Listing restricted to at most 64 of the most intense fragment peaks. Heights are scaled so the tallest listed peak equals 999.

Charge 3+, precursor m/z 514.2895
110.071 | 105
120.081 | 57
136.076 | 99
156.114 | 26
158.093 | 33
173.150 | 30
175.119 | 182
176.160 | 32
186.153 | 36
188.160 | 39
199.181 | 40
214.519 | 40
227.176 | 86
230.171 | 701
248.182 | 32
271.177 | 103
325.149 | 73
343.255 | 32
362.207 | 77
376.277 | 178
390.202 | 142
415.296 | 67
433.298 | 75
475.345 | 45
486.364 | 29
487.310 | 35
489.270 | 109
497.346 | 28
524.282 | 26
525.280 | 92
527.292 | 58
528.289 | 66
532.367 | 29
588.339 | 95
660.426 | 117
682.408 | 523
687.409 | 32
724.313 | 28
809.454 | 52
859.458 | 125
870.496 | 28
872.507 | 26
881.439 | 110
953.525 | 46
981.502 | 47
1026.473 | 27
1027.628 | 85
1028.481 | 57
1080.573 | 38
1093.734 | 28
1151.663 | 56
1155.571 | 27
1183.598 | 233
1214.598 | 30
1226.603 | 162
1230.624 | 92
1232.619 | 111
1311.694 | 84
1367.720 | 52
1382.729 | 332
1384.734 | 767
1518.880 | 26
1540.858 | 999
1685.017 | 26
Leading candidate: (+229.16)-C(+57.02)VVVGDGAVGK(+229.16), carrying a sodium ion in place of a proton (+21.982 Da) at an undetermined site
Certainty: possible
Neutral mass: 1539.847 Da
Peak identities:
110.071 | 105 "unassigned"
120.081 | 57 "unassigned"
136.076 | 99 "unassigned"
156.114 | 26 "unassigned"
158.093 | 33 "unassigned"
173.150 | 30 "unassigned"
175.119 | 182 "unassigned"
176.160 | 32 "unassigned"
186.153 | 36 "unassigned"
188.160 | 39 "unassigned"
199.181 | 40 "unassigned"
214.519 | 40 "unassigned"
227.176 | 86 "unassigned"
230.171 | 701 "intact tag"
248.182 | 32 "unassigned"
271.177 | 103 "unassigned"
325.149 | 73 "unassigned"
343.255 | 32 "unassigned"
362.207 | 77 "a1"
376.277 | 178 "y1"
390.202 | 142 "b1"
415.296 | 67 "unassigned"
433.298 | 75 "y2"
475.345 | 45 "unassigned"
486.364 | 29 "unassigned"
487.310 | 35 "unassigned"
489.270 | 109 "b2"
497.346 | 28 "unassigned"
524.282 | 26 "unassigned"
525.280 | 92 "unassigned"
527.292 | 58 "unassigned"
528.289 | 66 "unassigned"
532.367 | 29 "y3"
588.339 | 95 "b3"
660.426 | 117 "y5"
682.408 | 523 "unassigned"
687.409 | 32 "b4"
724.313 | 28 "unassigned"
809.454 | 52 "unassigned"
859.458 | 125 "unassigned"
870.496 | 28 "unassigned"
872.507 | 26 "unassigned"
881.439 | 110 "b6"
953.525 | 46 "y8"
981.502 | 47 "unassigned"
1026.473 | 27 "unassigned"
1027.628 | 85 "unassigned"
1028.481 | 57 "unassigned"
1080.573 | 38 "unassigned"
1093.734 | 28 "unassigned"
1151.663 | 56 "y10"
1155.571 | 27 "unassigned"
1183.598 | 233 "unassigned"
1214.598 | 30 "unassigned"
1226.603 | 162 "unassigned"
1230.624 | 92 "unassigned"
1232.619 | 111 "unassigned"
1311.694 | 84 "unassigned"
1367.720 | 52 "unassigned"
1382.729 | 332 "unassigned"
1384.734 | 767 "unassigned"
1518.880 | 26 "unassigned"
1540.858 | 999 "precursor"
1685.017 | 26 "unassigned"

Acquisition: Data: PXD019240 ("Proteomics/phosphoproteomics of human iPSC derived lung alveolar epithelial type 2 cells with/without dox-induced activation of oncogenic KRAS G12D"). Organism of origin: Homo sapiens. Experimental condition: strain: iPSC line with NKX2-1 GFP and SFTPC tdTomato reporters; material: iPSC-derived alveolar epithelial type 2 cells; genotype: doxycycline-inducible KRAS G12D in AAVS1; extract: whole proteome; tmt mix: doxycycline vs vehicle. Proteins were cut into peptides with trypsin. Spectrometer: Q Exactive HF-X. Processing: isotope clusters collapsed and converted to charge 1; other peaks left as measured.